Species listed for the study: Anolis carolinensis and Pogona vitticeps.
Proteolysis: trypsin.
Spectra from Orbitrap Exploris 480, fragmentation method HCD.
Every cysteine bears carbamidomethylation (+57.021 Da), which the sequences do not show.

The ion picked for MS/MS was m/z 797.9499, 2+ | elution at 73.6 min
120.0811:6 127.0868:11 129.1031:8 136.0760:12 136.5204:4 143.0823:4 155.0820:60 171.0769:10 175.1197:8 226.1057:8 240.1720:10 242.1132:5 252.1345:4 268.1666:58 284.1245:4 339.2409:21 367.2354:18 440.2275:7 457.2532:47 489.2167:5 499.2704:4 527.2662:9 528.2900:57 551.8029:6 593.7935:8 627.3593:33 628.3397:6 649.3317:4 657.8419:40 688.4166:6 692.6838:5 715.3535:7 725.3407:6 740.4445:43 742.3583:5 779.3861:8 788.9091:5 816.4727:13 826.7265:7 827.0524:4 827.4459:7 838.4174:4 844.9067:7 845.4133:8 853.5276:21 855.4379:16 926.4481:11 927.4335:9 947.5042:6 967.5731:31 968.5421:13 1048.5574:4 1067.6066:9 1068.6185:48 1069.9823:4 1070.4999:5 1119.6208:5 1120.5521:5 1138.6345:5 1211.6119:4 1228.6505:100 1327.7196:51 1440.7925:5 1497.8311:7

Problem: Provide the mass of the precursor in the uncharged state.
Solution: In daltons, 1593.885, from (m/z − 1.00728) × 2.

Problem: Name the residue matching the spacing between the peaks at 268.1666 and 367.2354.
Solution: That is a gap of 99.0688, so it matches valine (V) (residue mass 99.0684).

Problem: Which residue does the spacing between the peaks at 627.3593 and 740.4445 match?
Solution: The gap amounts to 113.0852; the matching residue is leucine or isoleucine (L/I) at residue mass 113.0841.

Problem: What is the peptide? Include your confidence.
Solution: PGIVCTNLLVAPGQR - strong, 90%

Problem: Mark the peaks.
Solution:
127.09: a2
155.08: b2
175.12: y1
240.17: a3
268.17: b3
339.24: a4
367.24: b4
440.23: y4-NH3
457.25: y4
489.22: int CTNL
499.27: a5
527.27: b5
528.29: y5
627.36: y6
740.44: y7
742.36: b7
827.45: a8
838.42: b8-NH3
853.53: y8
855.44: b8
967.57: y9
1068.62: y10
1138.63: b11
1228.65: y11
1327.72: y12
1440.79: y13
1497.83: y14

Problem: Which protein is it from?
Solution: Galectin (LGALS1, A0A6J0T442, Pogona vitticeps), residues 2 to 16.

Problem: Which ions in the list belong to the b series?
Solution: b2, b3, b4, b5, b7, b8 and b11.